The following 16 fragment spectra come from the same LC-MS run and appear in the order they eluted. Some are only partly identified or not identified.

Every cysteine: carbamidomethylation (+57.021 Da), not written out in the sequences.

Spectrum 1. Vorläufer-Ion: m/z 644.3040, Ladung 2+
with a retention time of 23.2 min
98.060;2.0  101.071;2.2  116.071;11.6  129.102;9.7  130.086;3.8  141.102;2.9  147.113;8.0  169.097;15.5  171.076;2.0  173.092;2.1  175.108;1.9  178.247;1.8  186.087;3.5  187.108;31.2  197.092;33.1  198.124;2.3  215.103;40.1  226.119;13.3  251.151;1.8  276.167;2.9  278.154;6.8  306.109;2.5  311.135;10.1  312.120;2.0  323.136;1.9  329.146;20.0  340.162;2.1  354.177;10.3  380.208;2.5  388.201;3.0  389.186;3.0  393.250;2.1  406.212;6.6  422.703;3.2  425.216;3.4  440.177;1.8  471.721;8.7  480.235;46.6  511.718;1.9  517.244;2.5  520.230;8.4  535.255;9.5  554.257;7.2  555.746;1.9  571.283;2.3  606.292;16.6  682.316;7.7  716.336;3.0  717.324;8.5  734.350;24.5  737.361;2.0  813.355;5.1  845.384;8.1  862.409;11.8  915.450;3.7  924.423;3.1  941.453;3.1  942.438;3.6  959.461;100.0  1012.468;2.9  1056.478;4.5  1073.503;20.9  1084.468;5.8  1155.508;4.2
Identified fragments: 147.113 y1, 278.154 y2, 406.212 y3, 535.255 y4, 606.292 y5, 734.350 y6, 862.409 y7, 959.461 y8, 480.235 y8^2, 1073.503 y9, 215.103 b2, 329.146 b3, 554.257 b5, 682.316 b6, 129.102 y1-18, 130.086 y1-17, 388.201 y3-18, 389.186 y3-17, 517.244 y4-18, 716.336 y6-18, 717.324 y6-17, 845.384 y7-17, 422.703 y7-18^2, 941.453 y8-18, 942.438 y8-17, 471.721 y8-17^2, 1056.478 y9-17, 197.092 b2-18, 311.135 b3-18, 312.120 b3-17, 116.071 a1, 187.108 a2, 186.087 internal-AN, 198.124 internal-PQ-28, 226.119 internal-PQ, 340.162 internal-NPQ, 354.177 internal-PQQ, 425.216 internal-PQQA, 101.071 imm. Q
Peptide: (ac)-TANPQQAEQMK (confidence 0.70); or something else (confidence 0.30)

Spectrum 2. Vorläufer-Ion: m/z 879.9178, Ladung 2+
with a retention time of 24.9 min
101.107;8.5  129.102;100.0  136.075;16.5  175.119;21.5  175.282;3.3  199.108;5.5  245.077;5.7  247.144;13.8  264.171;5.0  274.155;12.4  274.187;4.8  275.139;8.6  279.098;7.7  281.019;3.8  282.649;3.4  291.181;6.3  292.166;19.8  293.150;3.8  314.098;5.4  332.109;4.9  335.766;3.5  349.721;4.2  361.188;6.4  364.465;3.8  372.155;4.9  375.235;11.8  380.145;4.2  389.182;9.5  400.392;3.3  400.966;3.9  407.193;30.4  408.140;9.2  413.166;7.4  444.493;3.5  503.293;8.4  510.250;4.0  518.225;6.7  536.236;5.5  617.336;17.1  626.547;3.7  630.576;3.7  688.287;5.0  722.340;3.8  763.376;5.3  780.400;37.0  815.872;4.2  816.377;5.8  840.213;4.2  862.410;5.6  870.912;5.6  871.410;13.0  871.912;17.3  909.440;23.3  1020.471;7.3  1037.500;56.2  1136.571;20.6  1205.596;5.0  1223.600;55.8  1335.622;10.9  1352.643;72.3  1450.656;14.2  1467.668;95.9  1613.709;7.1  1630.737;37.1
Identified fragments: 175.119 y1, 274.187 y2, 375.235 y3, 503.293 y4, 617.336 y5, 780.400 y6, 909.440 y7, 1037.500 y8, 1136.571 y9, 1223.600 y10, 1352.643 y11, 1467.668 y12, 1630.737 y13, 815.872 y13^2, 292.166 b2, 407.193 b3, 536.236 b4, 722.340 b6, 763.376 y6-17, 1020.471 y8-17, 510.250 y8-18^2, 1205.596 y10-18, 1335.622 y11-17, 1450.656 y12-17, 1613.709 y13-17, 274.155 b2-18, 275.139 b2-17, 389.182 b3-18, 518.225 b4-18, 101.107 a1, 264.171 a2, 870.912 p-18^2, 871.410 p-17^2, 245.077 internal-N(deam)E, 279.098 internal-YN(deam), 314.098 internal-N(deam)ES-18, 332.109 internal-N(deam)ES, 408.140 internal-YN(deam)E, 136.075 imm. Y, 816.377 y13^2 M+1, 871.912 p-17^2 M+1
Peptide: KYN(deam)ESVQEYNQTVR (confidence 0.99)

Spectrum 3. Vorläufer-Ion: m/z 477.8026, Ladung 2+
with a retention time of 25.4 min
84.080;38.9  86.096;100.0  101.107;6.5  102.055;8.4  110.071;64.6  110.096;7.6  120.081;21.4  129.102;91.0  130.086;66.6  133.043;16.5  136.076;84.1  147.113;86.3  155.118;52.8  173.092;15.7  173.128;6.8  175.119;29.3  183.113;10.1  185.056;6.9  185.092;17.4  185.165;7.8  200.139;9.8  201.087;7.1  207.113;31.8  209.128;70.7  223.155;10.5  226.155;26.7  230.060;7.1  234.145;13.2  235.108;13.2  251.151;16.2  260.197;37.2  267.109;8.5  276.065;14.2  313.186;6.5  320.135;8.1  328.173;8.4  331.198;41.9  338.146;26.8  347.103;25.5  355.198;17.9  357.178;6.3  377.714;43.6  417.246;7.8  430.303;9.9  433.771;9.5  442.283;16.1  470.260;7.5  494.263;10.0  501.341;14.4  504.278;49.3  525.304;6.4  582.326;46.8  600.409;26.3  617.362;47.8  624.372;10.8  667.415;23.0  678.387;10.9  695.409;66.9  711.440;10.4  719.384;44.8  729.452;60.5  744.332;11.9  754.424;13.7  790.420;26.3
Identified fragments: 147.113 y1, 260.197 y2, 430.303 y4, 501.341 y5, 600.409 y6, 729.452 y7, 226.155 b2, 355.198 b3, 525.304 b5, 582.326 b6, 695.409 b7, 129.102 y1-18, 130.086 y1-17, 711.440 y7-18, 209.128 b2-17, 678.387 b7-17, 667.415 a7, 357.178 internal-EVAG, 84.080 imm. K-17, 86.096 imm. L/I, 101.107 imm. K, 102.055 imm. E
Peptide: (+26)-AKEVAGLIK (confidence 0.85); or something else (confidence 0.15)

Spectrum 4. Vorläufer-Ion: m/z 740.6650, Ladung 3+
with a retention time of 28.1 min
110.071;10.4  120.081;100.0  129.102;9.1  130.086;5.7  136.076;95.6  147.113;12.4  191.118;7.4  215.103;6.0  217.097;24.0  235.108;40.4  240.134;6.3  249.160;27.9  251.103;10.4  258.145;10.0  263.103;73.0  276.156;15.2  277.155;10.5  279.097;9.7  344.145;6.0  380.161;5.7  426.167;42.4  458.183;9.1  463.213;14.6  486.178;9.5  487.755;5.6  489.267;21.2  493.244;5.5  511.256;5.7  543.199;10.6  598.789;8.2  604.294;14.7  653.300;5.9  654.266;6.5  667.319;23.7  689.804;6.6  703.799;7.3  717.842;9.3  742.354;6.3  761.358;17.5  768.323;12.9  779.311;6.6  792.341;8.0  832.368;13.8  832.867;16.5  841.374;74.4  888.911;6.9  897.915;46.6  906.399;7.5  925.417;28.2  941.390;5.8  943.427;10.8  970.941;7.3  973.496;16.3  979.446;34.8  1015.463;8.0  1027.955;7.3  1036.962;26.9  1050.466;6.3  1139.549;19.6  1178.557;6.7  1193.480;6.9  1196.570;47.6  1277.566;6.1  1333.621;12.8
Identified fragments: 147.113 y1, 276.156 y2, 489.267 y4, 604.294 y5, 943.427 y7, 1139.549 y9, 1196.570 y10, 598.789 y10^2, 1333.621 y11, 667.319 y11^2, 717.842 y12^2, 761.358 y13^2, 841.374 y14^2, 897.915 y15^2, 979.446 y16^2, 653.300 y16^3, 1036.962 y17^2, 263.103 b2, 426.167 b3, 1277.566 b11, 129.102 y1-18, 130.086 y1-17, 258.145 y2-18, 925.417 y7-18, 463.213 y7-18^2, 1178.557 y10-18, 832.368 y14-18^2, 832.867 y14-17^2, 888.911 y15-18^2, 970.941 y16-17^2, 1027.955 y17-18^2, 235.108 a2, 249.160 internal-YI-28, 251.103 internal-DY-28, 277.155 internal-YI, 279.097 internal-DY, 486.178 internal-CSTH, 110.071 imm. H, 120.081 imm. F, 136.076 imm. Y
Peptide: FDYICSTHGPVW(ox)HDNVEK (confidence 0.70); or FDYICSTHGPVWH(ox)DNVEK (confidence 0.05); or something else (confidence 0.25)
The site of the modification is ambiguous.

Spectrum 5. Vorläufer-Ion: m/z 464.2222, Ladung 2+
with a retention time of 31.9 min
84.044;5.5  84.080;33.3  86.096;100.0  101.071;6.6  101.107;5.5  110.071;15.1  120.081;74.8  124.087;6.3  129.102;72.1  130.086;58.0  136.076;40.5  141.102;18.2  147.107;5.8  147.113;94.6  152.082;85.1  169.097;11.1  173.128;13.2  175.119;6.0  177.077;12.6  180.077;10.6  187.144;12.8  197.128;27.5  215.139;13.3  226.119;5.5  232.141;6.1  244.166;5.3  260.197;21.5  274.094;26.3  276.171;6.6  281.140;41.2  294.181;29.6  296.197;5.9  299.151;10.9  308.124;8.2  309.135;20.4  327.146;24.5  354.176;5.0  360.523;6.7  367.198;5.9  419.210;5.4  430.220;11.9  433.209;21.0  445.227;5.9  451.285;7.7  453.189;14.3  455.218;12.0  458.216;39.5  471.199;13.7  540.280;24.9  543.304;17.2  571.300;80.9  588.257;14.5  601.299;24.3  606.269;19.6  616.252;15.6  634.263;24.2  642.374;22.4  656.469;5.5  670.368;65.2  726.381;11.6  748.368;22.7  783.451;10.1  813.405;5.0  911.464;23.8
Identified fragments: 147.113 y1, 294.181 y2, 601.299 y5, 748.368 y6, 180.077 b1, 327.146 b2, 471.199 b4, 634.263 b5, 129.102 y1-18, 130.086 y1-17, 276.171 y2-18, 309.135 b2-18, 453.189 b4-18, 616.252 b5-18, 152.082 a1, 299.151 a2, 606.269 a5, 455.218 p-18^2, 308.124 internal-SGY, 84.080 imm. K-17, 101.107 imm. K, 110.071 imm. H, 120.081 imm. F, 136.076 imm. Y
Peptide: (ac)-HFSGYFK (confidence 0.90)

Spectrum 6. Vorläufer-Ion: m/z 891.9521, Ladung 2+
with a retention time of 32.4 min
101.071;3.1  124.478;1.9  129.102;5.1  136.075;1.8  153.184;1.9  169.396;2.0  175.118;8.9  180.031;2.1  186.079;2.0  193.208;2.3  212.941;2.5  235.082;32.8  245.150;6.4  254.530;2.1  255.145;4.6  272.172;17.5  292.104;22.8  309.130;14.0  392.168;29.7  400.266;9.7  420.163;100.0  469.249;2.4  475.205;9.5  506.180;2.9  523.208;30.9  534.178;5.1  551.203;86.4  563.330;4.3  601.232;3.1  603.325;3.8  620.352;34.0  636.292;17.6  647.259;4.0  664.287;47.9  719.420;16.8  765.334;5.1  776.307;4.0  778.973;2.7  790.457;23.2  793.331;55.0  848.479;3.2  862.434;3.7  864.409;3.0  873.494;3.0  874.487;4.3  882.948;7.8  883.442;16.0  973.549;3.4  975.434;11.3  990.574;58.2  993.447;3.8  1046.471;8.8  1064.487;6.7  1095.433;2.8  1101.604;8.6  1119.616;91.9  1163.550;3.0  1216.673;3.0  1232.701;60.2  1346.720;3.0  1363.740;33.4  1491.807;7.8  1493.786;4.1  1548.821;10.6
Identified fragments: 175.118 y1, 272.172 y2, 400.266 y3, 563.330 y4, 620.352 y5, 719.420 y6, 790.457 y7, 990.574 y9, 1119.616 y10, 1232.701 y11, 1363.740 y12, 1491.807 y13, 1548.821 y14, 235.082 b2, 292.104 b3, 420.163 b4, 551.203 b5, 664.287 b6, 793.331 b7, 993.447 b9, 1064.487 b10, 1163.550 b11, 255.145 y2-17, 603.325 y5-17, 873.494 y8-18, 973.549 y9-17, 1101.604 y10-18, 1346.720 y12-17, 534.178 b5-17, 647.259 b6-17, 776.307 b7-17, 975.434 b9-18, 1046.471 b10-18, 392.168 a4, 523.208 a5, 636.292 a6, 765.334 a7, 882.948 p-18^2, 883.442 p-17^2, 101.071 imm. Q, 136.075 imm. Y
Peptide: HN(-nh3)GQMLEVTAVGYKPR (confidence 0.75); or something else (confidence 0.25)

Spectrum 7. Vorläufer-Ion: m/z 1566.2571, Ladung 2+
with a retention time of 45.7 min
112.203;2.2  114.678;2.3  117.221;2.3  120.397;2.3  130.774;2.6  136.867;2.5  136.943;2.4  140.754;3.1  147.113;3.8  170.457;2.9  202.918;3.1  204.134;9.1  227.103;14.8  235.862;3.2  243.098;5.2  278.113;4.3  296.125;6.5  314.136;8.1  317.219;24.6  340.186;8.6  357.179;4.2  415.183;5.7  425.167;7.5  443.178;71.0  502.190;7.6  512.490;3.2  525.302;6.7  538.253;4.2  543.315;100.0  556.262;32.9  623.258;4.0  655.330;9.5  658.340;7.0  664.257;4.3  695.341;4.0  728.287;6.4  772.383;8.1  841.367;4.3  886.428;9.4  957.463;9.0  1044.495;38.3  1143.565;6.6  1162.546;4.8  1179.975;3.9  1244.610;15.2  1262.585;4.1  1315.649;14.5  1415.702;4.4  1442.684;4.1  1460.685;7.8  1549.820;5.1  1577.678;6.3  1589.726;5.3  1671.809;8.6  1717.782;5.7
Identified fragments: 147.113 y1, 204.134 y2, 317.219 y3, 543.315 y5, 658.340 y6, 772.383 y7, 886.428 y8, 957.463 y9, 1044.495 y10, 1143.565 y11, 1244.610 y12, 1315.649 y13, 1671.809 y16, 243.098 b2, 314.136 b3, 443.178 b4, 556.262 b5, 655.330 b6, 1460.685 b13, 1589.726 b14, 1717.782 b15, 525.302 y5-18, 296.125 b3-18, 425.167 b4-18, 538.253 b5-18, 1442.684 b13-18, 415.183 a4, 227.103 internal-PE, 278.113 internal-NY, 340.186 internal-PEI, 357.179 internal-EQV
Peptide: (+26)-ESAEIVGDNYDKIEQVATVSANNDPEIGK (confidence 0.90)

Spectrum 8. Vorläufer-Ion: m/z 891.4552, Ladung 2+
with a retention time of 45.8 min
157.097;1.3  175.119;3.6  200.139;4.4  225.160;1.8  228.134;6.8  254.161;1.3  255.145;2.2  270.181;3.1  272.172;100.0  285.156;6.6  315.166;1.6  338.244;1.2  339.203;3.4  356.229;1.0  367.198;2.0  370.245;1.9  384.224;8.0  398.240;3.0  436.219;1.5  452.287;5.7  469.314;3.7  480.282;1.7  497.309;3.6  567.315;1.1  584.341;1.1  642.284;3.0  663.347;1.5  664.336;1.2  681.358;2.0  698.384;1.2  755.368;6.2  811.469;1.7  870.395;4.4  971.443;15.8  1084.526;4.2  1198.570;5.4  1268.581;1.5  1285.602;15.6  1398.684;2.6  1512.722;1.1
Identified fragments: 175.119 y1, 272.172 y2, 642.284 y6, 755.368 y7, 870.395 y8, 971.443 y9, 1084.526 y10, 1198.570 y11, 1285.602 y12, 1398.684 y13, 1512.722 y14, 157.097 b2, 270.181 b3, 384.224 b4, 497.309 b5, 584.341 b6, 698.384 b7, 811.469 b8, 254.161 y2-18, 255.145 y2-17, 1268.581 y12-17, 367.198 b4-17, 480.282 b5-17, 567.315 b6-17, 681.358 b7-17, 356.229 a4, 469.314 a5, 200.139 internal-LN-28, 228.134 internal-LN, 285.156 internal-GLN, 315.166 internal-NIS, 398.240 internal-GLNI
Peptide: VGLNISNITDIDGTD(-h2o)PR (confidence 0.40); or VGLNISNITDID(-h2o)GTDPR (confidence 0.40); or VGLNISNITDIDGT(-h2o)DPR (confidence 0.10)
The site of the modification is ambiguous.

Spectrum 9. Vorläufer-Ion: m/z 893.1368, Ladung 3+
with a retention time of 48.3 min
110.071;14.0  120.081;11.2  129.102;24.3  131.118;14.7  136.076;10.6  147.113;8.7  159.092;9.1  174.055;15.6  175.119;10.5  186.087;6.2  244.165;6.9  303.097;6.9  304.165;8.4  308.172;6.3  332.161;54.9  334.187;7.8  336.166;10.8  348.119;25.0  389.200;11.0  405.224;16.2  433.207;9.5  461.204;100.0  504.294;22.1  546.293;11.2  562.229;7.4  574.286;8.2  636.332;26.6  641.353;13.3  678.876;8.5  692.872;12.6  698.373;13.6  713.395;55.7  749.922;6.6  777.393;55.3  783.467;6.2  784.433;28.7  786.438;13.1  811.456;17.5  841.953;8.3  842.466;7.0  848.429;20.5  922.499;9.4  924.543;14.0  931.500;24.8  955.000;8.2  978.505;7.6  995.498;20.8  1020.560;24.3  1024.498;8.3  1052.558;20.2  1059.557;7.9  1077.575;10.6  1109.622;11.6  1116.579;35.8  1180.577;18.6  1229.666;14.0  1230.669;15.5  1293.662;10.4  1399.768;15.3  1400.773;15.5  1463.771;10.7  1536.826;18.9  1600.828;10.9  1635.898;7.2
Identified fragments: 175.119 y1, 777.393 y7, 389.200 y7^2, 848.429 y8, 995.498 y9, 1180.577 y11, 1293.662 y12, 1463.771 y14, 1600.828 y15, 1052.558 y20^2, 332.161 b2, 461.204 b3, 574.286 b4, 978.505 b8, 1077.575 b9, 636.332 b11^2, 692.872 b12^2, 841.953 b15^2, 713.395 y7-64, 784.433 y8-64, 931.500 y9-64, 1116.579 y11-64, 1229.666 y12-64, 1399.768 y14-64, 1635.898 y16-64, 1020.560 y20-64^2, 1059.557 b9-18, 1536.826 b14-18, 304.165 a2, 433.207 a3, 546.293 a4, 186.087 internal-GQ, 308.172 internal-VHA, 334.187 internal-PVH, 348.119 internal-W(diox)E, 405.224 internal-PVHA, 504.294 internal-PVHAV, 641.353 internal-PVHAVH, 110.071 imm. H, 120.081 imm. F, 159.092 imm. W, 1230.669 y12-64 M+1, 1400.773 y14-64 M+1
Peptide: IW(diox)EIPVHAVHGLLGQFAPSLGM(ox)TR (confidence 0.85); or something else (confidence 0.15)

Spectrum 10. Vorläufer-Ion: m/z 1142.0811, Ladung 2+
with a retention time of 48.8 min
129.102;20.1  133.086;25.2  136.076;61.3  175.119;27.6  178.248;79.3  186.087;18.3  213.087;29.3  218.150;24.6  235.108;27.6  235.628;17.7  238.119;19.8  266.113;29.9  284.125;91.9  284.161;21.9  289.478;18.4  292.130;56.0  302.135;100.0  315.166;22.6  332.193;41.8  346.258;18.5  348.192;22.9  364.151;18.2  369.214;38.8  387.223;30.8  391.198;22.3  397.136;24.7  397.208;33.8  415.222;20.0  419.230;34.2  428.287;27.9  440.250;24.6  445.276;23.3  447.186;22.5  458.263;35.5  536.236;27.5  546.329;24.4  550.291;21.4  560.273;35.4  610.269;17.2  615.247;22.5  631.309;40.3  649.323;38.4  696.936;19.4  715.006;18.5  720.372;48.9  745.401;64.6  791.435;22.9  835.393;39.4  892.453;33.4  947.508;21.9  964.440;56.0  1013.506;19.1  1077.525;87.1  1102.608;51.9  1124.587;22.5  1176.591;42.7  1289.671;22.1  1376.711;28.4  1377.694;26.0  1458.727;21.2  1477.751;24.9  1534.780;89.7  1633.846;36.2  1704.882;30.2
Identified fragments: 218.150 y2, 332.193 y3, 445.276 y4, 546.329 y5, 1376.711 y12, 1477.751 y13, 1534.780 y14, 1633.846 y15, 1704.882 y16, 302.135 b3, 415.222 b4, 649.323 b6, 129.102 y1-18, 315.166 y3-17, 213.087 b2-18, 284.125 b3-18, 397.208 b4-18, 560.273 b5-18, 631.309 b6-18, 387.223 a4, 348.192 internal-AIY, 391.198 internal-YAVG, 419.230 internal-AIYA, 136.076 imm. Y
Peptide: ETAIYAVGTTLVIEDCTINAK picked at isotope +1 (confidence 0.95)

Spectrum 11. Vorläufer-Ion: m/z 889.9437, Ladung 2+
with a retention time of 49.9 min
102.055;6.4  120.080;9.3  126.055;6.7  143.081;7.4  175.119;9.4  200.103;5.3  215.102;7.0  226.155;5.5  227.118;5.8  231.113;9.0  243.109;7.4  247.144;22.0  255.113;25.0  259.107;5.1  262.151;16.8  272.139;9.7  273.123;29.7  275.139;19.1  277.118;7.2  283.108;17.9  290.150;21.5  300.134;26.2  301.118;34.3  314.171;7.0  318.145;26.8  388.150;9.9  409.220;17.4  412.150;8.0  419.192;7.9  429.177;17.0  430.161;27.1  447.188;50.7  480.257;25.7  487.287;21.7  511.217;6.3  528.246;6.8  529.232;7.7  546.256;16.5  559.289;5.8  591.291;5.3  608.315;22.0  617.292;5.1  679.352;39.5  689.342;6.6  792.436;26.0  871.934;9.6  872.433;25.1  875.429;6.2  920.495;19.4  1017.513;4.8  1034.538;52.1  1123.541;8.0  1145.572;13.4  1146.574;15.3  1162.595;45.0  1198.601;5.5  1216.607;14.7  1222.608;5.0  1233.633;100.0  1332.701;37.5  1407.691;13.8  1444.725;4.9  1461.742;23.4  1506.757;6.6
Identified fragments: none made
Peptide: no peptide assigned

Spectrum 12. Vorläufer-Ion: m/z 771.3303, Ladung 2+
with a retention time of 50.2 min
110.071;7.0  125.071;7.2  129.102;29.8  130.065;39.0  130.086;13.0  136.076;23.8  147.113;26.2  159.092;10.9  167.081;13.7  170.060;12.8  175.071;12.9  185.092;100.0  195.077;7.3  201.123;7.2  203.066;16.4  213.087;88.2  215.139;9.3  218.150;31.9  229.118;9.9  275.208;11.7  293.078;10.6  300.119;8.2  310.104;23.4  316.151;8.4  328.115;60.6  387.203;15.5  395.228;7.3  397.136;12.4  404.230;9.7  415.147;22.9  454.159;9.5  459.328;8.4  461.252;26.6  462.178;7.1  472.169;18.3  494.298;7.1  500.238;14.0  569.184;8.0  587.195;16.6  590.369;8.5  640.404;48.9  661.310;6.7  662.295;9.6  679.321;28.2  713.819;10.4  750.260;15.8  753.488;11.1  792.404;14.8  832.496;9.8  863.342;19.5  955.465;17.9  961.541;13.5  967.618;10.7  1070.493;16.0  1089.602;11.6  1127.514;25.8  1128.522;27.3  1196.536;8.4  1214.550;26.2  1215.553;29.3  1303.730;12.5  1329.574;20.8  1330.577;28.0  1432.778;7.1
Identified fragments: 147.113 y1, 218.150 y2, 404.230 y3, 461.252 y4, 679.321 y5, 792.404 y6, 955.465 y7, 1070.493 y8, 1127.514 y9, 1214.550 y10, 1329.574 y11, 713.819 y12^2, 213.087 b2, 328.115 b3, 415.147 b4, 472.169 b5, 587.195 b6, 750.260 b7, 863.342 b8, 129.102 y1-18, 130.086 y1-17, 201.123 y2-17, 387.203 y3-17, 662.295 y5-17, 1196.536 y10-18, 195.077 b2-18, 310.104 b3-18, 397.136 b4-18, 454.159 b5-18, 569.184 b6-18, 185.092 a2, 300.119 a3, 175.071 internal-DS-28, 203.066 internal-DS, 462.178 internal-W(diox)GW, 136.076 imm. Y, 159.092 imm. W, 1128.522 y9 M+1, 1215.553 y10 M+1, 1330.577 y11 M+1
Peptide: DPDSGDYLW(diox)GWAK (confidence 0.90)

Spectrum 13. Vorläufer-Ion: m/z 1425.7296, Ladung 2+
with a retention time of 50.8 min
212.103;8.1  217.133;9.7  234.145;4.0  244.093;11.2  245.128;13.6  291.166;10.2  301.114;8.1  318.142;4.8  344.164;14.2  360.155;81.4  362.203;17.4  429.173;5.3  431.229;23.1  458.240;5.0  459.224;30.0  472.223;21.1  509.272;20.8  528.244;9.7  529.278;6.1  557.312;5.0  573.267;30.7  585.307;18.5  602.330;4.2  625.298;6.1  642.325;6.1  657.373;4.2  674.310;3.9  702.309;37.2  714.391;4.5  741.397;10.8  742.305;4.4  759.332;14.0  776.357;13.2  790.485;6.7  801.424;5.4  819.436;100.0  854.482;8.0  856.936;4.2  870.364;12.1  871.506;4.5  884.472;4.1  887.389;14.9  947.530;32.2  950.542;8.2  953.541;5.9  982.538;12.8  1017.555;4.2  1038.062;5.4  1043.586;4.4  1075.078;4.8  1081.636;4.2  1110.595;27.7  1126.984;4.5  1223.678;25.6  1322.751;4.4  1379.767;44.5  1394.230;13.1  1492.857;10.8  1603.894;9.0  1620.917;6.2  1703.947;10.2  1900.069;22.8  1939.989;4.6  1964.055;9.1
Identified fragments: 234.145 y2, 291.166 y3, 362.203 y4, 509.272 y5, 819.436 y8, 947.530 y9, 1110.595 y10, 1223.678 y11, 1322.751 y12, 1379.767 y13, 1492.857 y14, 1620.917 y15, 884.472 y16^2, 1964.055 y18, 982.538 y18^2, 1075.078 y20^2, 245.128 b2, 360.155 b3, 459.224 b4, 573.267 b5, 702.309 b6, 759.332 b7, 887.389 b8, 801.424 y8-18, 1603.894 y15-17, 1703.947 y16-64, 1900.069 y18-64, 950.542 y18-64^2, 1038.062 y19-17^2, 742.305 b7-17, 870.364 b8-17, 217.133 a2, 431.229 a4, 674.310 a6, 212.103 internal-PN, 244.093 internal-NE, 301.114 internal-NEG, 344.164 internal-PVM(ox), 429.173 internal-NEGQ, 458.240 internal-PNVF, 472.223 internal-QPVM(ox), 529.278 internal-PNVFA, 585.307 internal-PVM(ox)QI, 642.325 internal-PVM(ox)QIG
Peptide: (+26)-FADVNEGQPVM(ox)QIGVLYKPNVFAGSK (confidence 0.90)

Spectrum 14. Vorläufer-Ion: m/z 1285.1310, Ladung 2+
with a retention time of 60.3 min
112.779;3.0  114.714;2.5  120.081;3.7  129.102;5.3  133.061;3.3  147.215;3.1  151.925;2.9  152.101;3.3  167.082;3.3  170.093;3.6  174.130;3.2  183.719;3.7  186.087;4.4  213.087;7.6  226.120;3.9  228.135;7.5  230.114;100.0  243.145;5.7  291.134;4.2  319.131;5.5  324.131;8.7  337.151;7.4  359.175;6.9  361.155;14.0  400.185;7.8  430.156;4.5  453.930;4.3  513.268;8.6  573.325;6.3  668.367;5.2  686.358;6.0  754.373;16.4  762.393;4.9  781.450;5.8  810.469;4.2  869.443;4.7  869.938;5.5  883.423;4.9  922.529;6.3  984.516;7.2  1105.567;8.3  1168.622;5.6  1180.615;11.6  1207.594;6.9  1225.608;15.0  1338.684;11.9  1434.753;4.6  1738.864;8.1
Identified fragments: 133.061 y1, 230.114 y2, 361.155 y3, 430.156 b4, 754.373 b7, 883.423 b8, 1225.608 b12, 1338.684 b13, 762.393 b15^2, 869.443 b17^2, 213.087 y2-17, 1207.594 b12-18, 186.087 internal-GQ, 228.135 internal-QV, 243.145 internal-NK, 359.175 internal-LNM, 400.185 internal-GQVD, 869.938 b17^2 M+1
Peptide: DAENKPVEGTAILGQVDILNMMPN (confidence 0.90)

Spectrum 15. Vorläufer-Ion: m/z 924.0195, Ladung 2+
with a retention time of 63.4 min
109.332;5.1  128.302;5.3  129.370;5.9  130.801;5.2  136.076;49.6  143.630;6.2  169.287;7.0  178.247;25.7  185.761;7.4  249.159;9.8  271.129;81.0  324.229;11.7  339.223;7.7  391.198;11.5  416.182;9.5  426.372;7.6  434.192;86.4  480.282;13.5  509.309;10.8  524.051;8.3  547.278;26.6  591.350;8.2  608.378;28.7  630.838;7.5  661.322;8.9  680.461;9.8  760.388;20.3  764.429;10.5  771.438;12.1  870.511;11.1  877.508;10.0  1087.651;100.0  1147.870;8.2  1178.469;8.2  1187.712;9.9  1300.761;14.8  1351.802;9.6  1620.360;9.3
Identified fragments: 480.282 y4, 764.429 y7, 877.508 y8, 1087.651 y10, 1300.761 y12, 271.129 b2, 434.192 b3, 547.278 b4, 661.322 b5, 760.388 b6, 416.182 b3-18, 324.229 internal-PIL, 391.198 internal-YIN, 509.309 internal-PILAN, 608.378 internal-PILANV, 136.076 imm. Y
Peptide: (ac)-LDYINVPILANVYVAK (confidence 0.85); or something else (confidence 0.15)

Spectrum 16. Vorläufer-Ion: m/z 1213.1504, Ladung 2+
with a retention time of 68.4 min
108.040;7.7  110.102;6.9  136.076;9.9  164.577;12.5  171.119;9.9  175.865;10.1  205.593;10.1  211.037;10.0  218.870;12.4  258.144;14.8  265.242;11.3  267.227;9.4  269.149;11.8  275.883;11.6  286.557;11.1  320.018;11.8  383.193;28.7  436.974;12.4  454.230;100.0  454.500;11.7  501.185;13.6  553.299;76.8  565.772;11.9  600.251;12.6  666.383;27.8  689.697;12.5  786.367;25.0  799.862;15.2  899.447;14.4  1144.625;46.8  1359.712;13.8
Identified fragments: 1144.625 y10, 1359.712 y12, 269.149 b2, 383.193 b3, 454.230 b4, 553.299 b5, 666.383 b6, 136.076 imm. Y
Peptide: (+26)-IENAVLSALENTPPELYADIVK (confidence 0.40); or something else (confidence 0.60)

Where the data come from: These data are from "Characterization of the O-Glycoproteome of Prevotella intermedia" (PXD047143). The sample originates from Prevotella intermedia ATCC 25611 = DSM 20706. Digested with trypsin. Instrument for these spectra: Orbitrap Fusion Lumos.